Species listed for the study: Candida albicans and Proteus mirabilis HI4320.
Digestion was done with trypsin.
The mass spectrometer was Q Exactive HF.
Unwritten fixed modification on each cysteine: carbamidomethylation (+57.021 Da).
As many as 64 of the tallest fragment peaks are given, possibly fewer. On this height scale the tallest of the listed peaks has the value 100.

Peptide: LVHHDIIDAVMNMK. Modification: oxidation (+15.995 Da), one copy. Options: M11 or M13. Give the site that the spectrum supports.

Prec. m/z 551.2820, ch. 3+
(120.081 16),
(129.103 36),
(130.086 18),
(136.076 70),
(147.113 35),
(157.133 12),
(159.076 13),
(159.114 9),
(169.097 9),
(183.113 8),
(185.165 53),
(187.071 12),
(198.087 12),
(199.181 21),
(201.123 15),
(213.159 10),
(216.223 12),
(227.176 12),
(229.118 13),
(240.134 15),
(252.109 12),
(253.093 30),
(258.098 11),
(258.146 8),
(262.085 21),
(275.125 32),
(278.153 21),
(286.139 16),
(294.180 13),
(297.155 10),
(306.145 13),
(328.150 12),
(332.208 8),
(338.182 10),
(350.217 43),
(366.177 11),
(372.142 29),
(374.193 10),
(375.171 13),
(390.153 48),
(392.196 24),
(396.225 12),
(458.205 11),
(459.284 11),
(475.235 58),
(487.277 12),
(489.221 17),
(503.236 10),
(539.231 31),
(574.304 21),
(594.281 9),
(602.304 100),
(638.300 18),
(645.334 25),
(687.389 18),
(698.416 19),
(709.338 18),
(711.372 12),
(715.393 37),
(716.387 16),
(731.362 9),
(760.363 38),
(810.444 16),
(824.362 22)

The evidence from y2+ at 278.153 and y3+ at 392.196 fits M11 and not M13. Answer: M11 (LVHHDIIDAVM[Oxidation]NMK).

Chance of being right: 0.99
Fragment matches: {"y1+": 147.113, "y2+": 278.153, "y3+": 392.196, "y4+": 539.231, "y5+": 638.300, "y6+": 709.338, "y7+": 824.362, "b2+": 213.159, "b3+": 350.217, "b4+": 487.277, "b5+": 602.304, "b6+": 715.393, "y1-H2O+": 129.103, "y1-NH3+": 130.086, "y3-NH3+": 375.171, "y4-CH4SO+": 475.235, "y5-CH4SO+": 574.304, "y6-CH4SO+": 645.334, "y7-CH4SO+": 760.363, "b3-H2O+": 332.208, "a2+": 185.165, "a4+": 459.284, "a6+": 687.389, "int DAV": 286.139, "int HDI": 366.177, "int VHH": 374.193, "int HHD": 390.153, "int VHHD": 489.221, "int HHDI": 503.236}